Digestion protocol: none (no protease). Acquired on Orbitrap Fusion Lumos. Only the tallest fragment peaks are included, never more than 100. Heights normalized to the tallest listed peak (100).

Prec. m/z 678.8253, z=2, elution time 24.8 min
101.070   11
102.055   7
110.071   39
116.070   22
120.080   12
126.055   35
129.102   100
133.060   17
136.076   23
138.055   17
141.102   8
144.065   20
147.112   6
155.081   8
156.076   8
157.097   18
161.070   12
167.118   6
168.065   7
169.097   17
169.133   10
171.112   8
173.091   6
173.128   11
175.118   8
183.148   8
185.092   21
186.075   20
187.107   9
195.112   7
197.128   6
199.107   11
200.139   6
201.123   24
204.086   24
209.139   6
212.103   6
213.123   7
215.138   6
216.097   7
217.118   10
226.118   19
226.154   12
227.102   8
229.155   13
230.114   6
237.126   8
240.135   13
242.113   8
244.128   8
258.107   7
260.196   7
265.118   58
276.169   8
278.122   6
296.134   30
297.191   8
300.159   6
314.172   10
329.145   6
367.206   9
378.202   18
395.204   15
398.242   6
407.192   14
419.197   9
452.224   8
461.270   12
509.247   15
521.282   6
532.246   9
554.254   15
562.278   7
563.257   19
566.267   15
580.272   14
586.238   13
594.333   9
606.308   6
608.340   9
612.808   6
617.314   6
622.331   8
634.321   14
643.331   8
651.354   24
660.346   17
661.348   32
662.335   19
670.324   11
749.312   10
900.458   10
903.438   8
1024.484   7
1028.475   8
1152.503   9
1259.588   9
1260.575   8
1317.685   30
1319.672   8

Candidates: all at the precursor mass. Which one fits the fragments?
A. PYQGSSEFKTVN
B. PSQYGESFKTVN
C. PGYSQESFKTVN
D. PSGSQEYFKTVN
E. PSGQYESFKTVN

D; PSGSQEYFKTVN.

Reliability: 99%
Fragment annotation: y1 +N at 133.060; y4 +KTV at 461.270; y5 +F at 608.340; y7 +EY at 900.458; y11 at 1259.588; b2 +PS at 185.092; b3 +G at 242.113; b4 +S at 329.145; b6 +QE at 586.238; b7 +Y at 749.312; b9 +FK at 1024.484; b10^2 +T at 563.257; b11^2 +V at 612.808; b10-H2O^2 at 554.254; a2 at 157.097; parent-NH3^2 at 670.324; imm. Q at 101.070; imm. E at 102.055; imm. F at 120.080; imm. Y at 136.076